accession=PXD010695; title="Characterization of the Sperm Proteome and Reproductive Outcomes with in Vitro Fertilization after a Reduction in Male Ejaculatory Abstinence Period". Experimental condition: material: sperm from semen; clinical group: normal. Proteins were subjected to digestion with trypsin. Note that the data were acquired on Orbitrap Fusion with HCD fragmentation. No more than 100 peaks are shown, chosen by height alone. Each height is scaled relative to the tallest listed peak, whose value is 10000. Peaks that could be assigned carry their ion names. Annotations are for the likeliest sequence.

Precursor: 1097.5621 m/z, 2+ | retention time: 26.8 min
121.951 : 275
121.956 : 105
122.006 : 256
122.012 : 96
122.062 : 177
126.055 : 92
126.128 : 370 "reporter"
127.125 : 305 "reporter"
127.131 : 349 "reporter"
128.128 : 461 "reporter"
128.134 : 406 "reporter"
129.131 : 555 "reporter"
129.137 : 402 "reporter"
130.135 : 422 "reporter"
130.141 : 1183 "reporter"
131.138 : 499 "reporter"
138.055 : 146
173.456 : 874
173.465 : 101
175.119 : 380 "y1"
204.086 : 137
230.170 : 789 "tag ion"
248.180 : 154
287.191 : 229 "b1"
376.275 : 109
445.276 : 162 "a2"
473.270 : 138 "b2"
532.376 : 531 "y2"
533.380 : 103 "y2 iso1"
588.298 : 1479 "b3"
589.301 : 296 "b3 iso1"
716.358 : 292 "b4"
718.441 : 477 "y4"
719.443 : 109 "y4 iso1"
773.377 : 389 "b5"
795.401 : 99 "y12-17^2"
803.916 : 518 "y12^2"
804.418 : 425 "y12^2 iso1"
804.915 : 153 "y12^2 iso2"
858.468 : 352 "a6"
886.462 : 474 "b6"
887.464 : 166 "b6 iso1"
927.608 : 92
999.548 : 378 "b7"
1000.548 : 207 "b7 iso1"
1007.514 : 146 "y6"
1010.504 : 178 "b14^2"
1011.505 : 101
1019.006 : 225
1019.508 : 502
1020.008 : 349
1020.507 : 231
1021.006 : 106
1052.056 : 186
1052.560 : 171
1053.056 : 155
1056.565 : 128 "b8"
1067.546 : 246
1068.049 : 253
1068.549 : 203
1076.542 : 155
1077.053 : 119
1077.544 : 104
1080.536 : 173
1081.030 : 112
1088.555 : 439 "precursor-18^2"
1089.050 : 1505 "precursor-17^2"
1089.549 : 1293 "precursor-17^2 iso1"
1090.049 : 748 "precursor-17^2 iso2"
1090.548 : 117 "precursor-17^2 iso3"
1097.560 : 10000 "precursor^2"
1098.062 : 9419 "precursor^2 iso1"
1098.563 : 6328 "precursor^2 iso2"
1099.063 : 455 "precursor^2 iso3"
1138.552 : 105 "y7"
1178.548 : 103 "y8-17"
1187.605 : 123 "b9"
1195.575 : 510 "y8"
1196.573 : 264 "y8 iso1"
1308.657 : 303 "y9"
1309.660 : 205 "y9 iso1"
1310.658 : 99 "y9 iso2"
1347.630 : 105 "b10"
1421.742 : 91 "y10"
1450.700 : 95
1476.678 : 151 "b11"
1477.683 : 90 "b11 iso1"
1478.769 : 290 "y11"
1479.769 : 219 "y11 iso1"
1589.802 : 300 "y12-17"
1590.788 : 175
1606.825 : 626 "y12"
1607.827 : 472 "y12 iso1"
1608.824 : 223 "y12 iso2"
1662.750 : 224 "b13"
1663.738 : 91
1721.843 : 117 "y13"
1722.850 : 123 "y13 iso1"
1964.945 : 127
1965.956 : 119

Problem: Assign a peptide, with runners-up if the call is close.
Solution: [TMT6plex]-GWDQGLLGMC[Carbamidomethyl]EGEK[TMT6plex]R
Probability correct: 0.99